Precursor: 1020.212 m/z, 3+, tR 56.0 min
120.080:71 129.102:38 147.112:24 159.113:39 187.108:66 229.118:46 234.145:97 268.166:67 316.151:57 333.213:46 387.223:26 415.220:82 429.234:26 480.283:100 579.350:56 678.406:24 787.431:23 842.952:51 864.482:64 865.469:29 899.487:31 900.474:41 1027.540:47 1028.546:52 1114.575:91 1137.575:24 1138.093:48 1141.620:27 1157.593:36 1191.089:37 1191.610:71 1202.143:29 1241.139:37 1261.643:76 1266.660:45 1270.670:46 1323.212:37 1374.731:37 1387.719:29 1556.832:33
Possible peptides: {"VSVEIEKPREELFQLFSYGEVVFVSK": "99%"}
PTMs: none
Backbone bonds with an ion: 14 of 25
Source protein: Ketohexokinase (Khk, P97328)
Location: 168-193
Neutral mass: 3057.614 Da
Stretches of unproven order: V1-S2, V3-E4, I5-F13, G19-E20
Labelled peaks: 120.080 = imm(F), 129.102 = y1-H2O, 147.112 = y1, 159.113 = a2, 187.108 = b2, 229.118 = internal VE, 234.145 = y2, 268.166 = b3-H2O, 316.151 = internal SVE, 333.213 = y3, 387.223 = a4, 415.220 = b4, 429.234 = internal SVEI, 480.283 = y4, 579.350 = y5, 842.952 = b14²⁺, 864.482 = y8, 865.469 = b8-NH3, 899.487 = b15²⁺, 1027.540 = y9, 1028.546 = y9 13C, 1114.575 = y10, 1191.089 = b20²⁺, 1261.643 = y11, 1374.731 = y12, 1556.832 = b13

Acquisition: Material from Mus musculus was analysed. Experimental condition: material: liver; extract: carbamyl-lysine peptide immunoenrichment. Proteins were digested with trypsin. Run on Orbitrap Fusion Lumos, fragmented with HCD.